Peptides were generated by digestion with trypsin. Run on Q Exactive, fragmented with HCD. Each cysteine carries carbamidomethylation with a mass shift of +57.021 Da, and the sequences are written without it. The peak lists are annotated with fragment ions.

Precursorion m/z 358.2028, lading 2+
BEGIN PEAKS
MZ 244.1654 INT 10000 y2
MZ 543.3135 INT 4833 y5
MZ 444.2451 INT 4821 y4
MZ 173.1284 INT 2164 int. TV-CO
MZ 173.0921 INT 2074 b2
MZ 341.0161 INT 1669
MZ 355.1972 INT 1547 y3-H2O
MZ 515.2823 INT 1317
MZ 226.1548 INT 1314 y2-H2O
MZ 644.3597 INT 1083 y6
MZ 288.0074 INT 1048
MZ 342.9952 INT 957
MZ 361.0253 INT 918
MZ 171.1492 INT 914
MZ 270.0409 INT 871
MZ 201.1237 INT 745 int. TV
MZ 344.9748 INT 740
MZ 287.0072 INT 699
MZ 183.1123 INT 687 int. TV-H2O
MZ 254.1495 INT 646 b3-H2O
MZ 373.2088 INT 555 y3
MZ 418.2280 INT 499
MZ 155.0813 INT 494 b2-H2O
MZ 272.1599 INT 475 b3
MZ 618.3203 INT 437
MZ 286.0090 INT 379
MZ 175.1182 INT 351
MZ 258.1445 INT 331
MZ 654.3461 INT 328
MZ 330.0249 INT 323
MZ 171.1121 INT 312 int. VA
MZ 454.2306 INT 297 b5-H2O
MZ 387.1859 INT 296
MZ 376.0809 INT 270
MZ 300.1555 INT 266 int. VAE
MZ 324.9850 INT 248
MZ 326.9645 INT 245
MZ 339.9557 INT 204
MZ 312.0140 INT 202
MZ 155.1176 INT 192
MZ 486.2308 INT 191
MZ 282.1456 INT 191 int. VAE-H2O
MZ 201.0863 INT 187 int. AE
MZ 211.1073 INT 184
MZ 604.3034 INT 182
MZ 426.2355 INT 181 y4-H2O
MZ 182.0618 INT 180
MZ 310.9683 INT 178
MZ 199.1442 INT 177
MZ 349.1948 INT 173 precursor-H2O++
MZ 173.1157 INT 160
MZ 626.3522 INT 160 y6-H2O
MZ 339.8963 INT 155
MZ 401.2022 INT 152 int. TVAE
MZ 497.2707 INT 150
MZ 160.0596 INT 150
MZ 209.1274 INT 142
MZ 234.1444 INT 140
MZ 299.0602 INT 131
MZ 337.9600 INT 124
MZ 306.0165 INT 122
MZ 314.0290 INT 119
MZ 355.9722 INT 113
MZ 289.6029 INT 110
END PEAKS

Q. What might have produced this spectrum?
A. ATVAEPK - 0.99